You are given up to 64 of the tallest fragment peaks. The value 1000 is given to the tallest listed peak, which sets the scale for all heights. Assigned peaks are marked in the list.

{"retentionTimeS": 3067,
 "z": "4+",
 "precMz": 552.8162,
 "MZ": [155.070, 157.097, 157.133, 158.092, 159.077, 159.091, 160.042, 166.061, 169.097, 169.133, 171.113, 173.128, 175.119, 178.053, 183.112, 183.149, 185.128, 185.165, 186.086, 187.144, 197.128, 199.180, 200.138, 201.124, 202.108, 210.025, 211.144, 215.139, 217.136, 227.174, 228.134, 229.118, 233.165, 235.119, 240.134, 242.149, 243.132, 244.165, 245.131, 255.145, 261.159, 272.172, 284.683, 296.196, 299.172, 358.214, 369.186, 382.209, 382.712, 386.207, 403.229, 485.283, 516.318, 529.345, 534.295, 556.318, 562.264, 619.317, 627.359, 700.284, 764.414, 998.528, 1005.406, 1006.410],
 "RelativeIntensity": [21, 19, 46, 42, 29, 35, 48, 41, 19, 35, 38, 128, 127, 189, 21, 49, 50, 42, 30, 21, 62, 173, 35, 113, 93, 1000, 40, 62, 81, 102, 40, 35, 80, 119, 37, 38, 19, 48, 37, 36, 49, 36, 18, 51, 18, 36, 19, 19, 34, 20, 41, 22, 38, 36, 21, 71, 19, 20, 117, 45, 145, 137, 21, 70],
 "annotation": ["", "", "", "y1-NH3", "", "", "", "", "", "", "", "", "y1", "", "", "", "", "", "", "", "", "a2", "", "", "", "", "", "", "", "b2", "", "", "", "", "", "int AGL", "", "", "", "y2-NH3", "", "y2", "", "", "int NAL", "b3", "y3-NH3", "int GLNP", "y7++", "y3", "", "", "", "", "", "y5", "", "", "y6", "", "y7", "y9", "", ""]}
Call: LLMLQNALTVLPHHAGLNPR (strong)
Chemical formula: C99H166N30O25S
Theoretical neutral mass: 2207.2361 Da
Mass error: -0.2 ppm
Bond coverage: 9 of 19
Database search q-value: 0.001
Observed mass: 2207.236 Da

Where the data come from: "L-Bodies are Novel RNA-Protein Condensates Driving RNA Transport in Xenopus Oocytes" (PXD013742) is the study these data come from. Species of origin: Xenopus laevis. Recorded for this sample: material: oocyte lysate, cross-linked, size-exclusion void-volume fractions; time: stage II oocyte. The digesting enzyme was trypsin. For these measurements the instrument was Q Exactive.